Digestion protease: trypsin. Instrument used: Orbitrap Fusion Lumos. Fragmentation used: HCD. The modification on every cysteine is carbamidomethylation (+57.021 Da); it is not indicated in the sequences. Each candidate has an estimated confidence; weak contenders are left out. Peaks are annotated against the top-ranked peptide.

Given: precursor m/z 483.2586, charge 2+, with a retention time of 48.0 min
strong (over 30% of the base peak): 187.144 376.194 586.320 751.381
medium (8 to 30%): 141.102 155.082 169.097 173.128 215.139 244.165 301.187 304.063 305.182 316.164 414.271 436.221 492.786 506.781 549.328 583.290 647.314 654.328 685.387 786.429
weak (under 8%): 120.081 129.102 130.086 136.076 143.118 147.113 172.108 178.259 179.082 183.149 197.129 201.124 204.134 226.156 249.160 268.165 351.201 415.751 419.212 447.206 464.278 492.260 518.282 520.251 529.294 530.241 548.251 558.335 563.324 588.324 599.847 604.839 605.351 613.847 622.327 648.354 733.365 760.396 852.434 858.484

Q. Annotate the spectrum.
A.
mz,ion
147.113,y1 +K
204.134,y2 +G
305.182,y3 +T
436.221,y4 +M
583.290,y5 +F
654.328,y6 +A
751.381,y7 +P
376.194,y7 2+
215.139,b2 +TI
129.102,y1-H2O
130.086,y1-NH3
733.365,y7-H2O
197.129,b2-H2O
187.144,a2
141.102,internal PA-CO
169.097,internal PA
316.164,internal PAF
447.206,internal PAFM
548.251,internal PAFMT
120.081,immonium F

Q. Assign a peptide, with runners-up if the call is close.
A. TIPAFMTGK
Confidence in the match: 0.99

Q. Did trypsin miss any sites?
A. There are none.

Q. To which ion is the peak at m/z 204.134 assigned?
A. m/z 204.134 is due to y2, that is, the last 2 residues (GK), charge 1+.

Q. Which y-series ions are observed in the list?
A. y1, y2, y3, y4, y5, y6 and y7.